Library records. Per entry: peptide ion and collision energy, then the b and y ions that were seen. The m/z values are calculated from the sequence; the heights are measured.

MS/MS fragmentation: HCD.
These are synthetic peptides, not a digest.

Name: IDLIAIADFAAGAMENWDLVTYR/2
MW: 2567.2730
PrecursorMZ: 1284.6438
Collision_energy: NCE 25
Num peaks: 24
175.119 27 y1
342.202 23 b3
439.230 27 y3
455.286 11 b4
526.324 42 b5
538.298 27 y4
639.408 11 b6
651.382 10 y5
710.445 19 b7
766.409 18 y6
825.472 11 b8
952.489 10 y7
972.540 10 b9
1043.577 22 b10
1114.614 13 b11
1195.574 17 y9
1326.615 63 y10
1397.652 27 y11
1454.673 100 y12
1525.710 74 y13
1596.748 53 y14
1743.816 18 y15
1858.843 35 y16
1929.880 34 y17

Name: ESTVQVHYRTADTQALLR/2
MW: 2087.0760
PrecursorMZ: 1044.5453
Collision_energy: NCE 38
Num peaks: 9
175.119 70 y1
318.130 11 b3
417.198 8 b4
545.257 6 b5
701.430 100 y6
744.857 6 b13^2+
980.024 11 y17^2+
988.542 9 y9
1387.660 48 b12

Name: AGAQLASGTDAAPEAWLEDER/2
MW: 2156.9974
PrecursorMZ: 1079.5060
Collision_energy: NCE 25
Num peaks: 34
129.066 1 b2
175.119 4 y1
200.103 7 b3
304.162 11 y2
328.162 16 b4
419.188 9 y3
441.246 23 b5
512.283 26 b6
548.231 12 y4
599.315 12 b7
656.336 4 b8
661.315 18 y5
757.384 5 b9
847.394 18 y6
872.411 9 b10
915.929 3 y17^2+
918.432 9 y7
943.448 15 b11
979.958 3 y18^2+
1014.485 32 b12
1015.477 11 y19^2+
1144.527 100 y9
1215.564 28 y10
1240.580 3 b14
1286.601 17 y11
1311.618 5 b15
1401.628 16 y12
1497.697 3 b16
1502.676 10 y13
1559.697 27 y14
1610.781 3 b17
1646.729 33 y15
1717.766 23 y16
1830.850 4 y17

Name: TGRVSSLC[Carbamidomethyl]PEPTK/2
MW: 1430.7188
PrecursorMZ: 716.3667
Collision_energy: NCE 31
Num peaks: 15
147.113 22 y1
248.160 9 y2
315.178 6 b3
345.213 100 y3
431.216 4 b8^2+
544.264 3 b10^2+
571.309 26 y5
701.394 20 b7
731.339 10 y6
844.423 3 y7
861.425 45 b8
1018.487 5 y9
1087.520 90 b10
1117.556 4 y10
1285.620 8 b12

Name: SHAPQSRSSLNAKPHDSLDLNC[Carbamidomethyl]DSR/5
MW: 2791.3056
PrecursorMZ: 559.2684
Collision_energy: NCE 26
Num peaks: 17
175.119 4 y1
225.098 25 b2
262.151 22 y2
269.108 6 y4^2+
296.135 20 b3
326.129 5 y5^2+
377.178 15 y3
382.671 7 y6^2+
537.209 49 y4
571.952 6 b16^3+
600.963 11 b17^3+
638.657 7 b18^3+
651.252 32 y5
677.000 100 b19^3+
714.694 30 b20^3+
752.709 12 b21^3+
879.362 5 y7

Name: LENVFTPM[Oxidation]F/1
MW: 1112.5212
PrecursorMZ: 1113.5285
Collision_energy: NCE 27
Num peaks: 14
166.086 1 y1
243.134 2 b2
313.122 6 y2
357.177 8 b3
410.174 100 y3
456.245 6 b4
511.222 18 y4
603.314 3 b5
658.291 1 y5
704.361 7 b6
757.359 1 y6
801.414 1 b7
871.402 1 y7
948.450 1 b8

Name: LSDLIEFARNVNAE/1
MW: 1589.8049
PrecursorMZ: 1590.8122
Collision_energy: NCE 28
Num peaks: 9
889.467 6 b8
920.458 28 y8
1045.568 13 b9
1049.501 4 y9
1159.611 7 b10
1275.669 100 y11
1372.722 9 b12
1390.696 7 y12
1443.759 13 b13

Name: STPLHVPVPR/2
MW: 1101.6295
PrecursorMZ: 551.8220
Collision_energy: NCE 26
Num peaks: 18
175.119 1 y1
189.087 5 b2
272.172 2 y2
286.140 1 b3
352.714 11 y6^2+
399.224 2 b4
409.256 1 y7^2+
457.782 100 y8^2+
468.293 32 y4
508.306 5 y9^2+
536.283 7 b5
567.361 16 y5
635.351 10 b6
704.420 14 y6
817.504 3 y7
831.472 1 b8
914.557 12 y8
928.525 1 b9

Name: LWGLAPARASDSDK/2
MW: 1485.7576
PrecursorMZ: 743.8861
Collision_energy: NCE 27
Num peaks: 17
147.113 20 y1
262.140 7 y2
300.171 39 b2
349.172 24 y3
357.192 48 b3
470.276 14 b4
509.252 6 y10^2+
541.313 14 b5
565.794 7 y11^2+
594.304 46 y12^2+
687.344 48 y13^2+
946.459 100 y9
1017.496 58 y10
1130.580 7 y11
1138.600 25 b11
1187.601 78 y12
1340.659 27 b13

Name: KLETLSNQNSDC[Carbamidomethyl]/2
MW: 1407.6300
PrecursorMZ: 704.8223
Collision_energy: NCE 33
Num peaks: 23
179.048 100 y1
242.186 6 b2
294.075 45 y2
371.229 15 b3
381.107 10 y3
393.721 2 b7^2+
457.751 2 b8^2+
472.277 7 b4
495.150 5 y4
514.772 1 b9^2+
558.288 2 b10^2+
585.361 20 b5
615.802 1 b11^2+
623.209 2 y5
672.393 8 b6
737.252 1 y6
786.436 7 b7
824.284 2 y7
914.494 9 b8
937.368 1 y8
1028.537 5 b9
1115.569 3 b10
1230.596 6 b11